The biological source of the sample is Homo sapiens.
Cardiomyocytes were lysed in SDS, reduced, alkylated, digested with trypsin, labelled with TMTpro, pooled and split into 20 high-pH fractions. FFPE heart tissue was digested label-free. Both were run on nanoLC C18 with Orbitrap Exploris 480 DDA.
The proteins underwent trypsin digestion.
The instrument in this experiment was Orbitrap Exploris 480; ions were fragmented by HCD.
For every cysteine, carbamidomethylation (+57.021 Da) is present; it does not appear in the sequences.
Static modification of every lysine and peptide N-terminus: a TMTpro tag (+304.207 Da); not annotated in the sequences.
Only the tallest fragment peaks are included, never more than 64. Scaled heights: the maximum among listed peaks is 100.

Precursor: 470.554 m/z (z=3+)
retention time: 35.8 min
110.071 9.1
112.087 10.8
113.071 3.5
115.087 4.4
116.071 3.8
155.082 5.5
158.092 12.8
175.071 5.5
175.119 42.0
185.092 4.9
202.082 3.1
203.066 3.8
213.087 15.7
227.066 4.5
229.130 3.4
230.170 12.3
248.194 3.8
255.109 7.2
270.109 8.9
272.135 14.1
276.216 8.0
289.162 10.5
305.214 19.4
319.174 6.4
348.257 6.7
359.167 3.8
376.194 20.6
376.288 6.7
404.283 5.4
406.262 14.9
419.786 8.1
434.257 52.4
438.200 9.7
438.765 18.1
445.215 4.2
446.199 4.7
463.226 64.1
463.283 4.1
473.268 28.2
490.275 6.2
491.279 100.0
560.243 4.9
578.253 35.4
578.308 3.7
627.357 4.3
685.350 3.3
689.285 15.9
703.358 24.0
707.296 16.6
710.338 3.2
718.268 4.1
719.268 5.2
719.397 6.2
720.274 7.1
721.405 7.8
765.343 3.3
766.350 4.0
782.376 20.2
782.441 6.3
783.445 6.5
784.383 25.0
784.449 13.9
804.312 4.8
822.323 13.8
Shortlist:
- EGPDEDSSNR (99%)
Modifications: only the fixed ones
Elemental formula: C49[13C]7H89N15[15N]2O25
Calculated monoisotopic mass: 1408.6391 Da
Intensity explained: 70%
Backbone bonds with an ion: 9 of 9
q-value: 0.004
From protein: Protein disulfide-isomerase A4 (PDIA4, P13667)
Position in protein: 25-34
Organism: Homo sapiens
Residues the ladder does not order: none
Fragment ions: imm. R-NH3 (112.087), int GP (155.082), y_1-NH3 (158.092), int SS (175.071), y_1 (175.119), int PD-CO (185.092), int SN (202.082), int DS (203.066), int PD (213.087), int GPD (270.109), y_2-NH3 (272.135), y_2 (289.162), tag ion (305.214), y_3-NH3 (359.167), y_3 (376.194), a_1 (406.262), b_1 (434.257), y_4-H2O (445.215), y_4-NH3 (446.199), y_4 (463.226), a_2 (463.283), b_2-H2O (473.268), b_2 (491.279), y_5-H2O (560.243), y_5 (578.253), b_4-H2O (685.350), y_6-H2O (689.285), b_4 (703.358), y_6 (707.296), y_7-H2O (804.312), y_7 (822.323)